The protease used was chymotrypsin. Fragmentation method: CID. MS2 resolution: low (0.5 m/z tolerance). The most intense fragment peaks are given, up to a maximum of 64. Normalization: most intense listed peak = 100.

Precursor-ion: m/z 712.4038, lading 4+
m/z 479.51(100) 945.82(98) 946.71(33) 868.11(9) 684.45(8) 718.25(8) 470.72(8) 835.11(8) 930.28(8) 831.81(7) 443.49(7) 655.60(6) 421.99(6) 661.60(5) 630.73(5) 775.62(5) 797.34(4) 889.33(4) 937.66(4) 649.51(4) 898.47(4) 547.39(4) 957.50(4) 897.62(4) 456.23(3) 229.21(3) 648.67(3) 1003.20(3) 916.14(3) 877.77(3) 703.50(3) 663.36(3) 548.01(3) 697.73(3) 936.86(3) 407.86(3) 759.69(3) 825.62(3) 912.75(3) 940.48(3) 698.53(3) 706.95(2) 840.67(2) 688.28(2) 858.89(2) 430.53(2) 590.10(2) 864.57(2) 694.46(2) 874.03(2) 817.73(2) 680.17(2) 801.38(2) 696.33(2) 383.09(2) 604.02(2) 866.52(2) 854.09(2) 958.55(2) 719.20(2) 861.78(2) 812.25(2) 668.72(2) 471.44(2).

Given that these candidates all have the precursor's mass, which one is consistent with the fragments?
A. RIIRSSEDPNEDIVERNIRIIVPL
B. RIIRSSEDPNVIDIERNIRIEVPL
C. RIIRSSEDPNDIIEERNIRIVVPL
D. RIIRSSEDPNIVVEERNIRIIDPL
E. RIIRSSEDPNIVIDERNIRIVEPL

Answer: A (RIIRSSEDPNEDIVERNIRIIVPL). How many b and y ions does each candidate match? 21 for A, 13 for B, 16 for C, 15 for D and 12 for E.

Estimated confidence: 99%
Explained peaks: 479.51 is b8^2, 945.82 is y16^2, 718.25 is y12^2, 775.62 is y13^2, 937.66 is y8, 957.50 is b8, 229.21 is y2, 1003.20 is y17^2, 940.48 is b8-NH3, 958.55 is b8 13C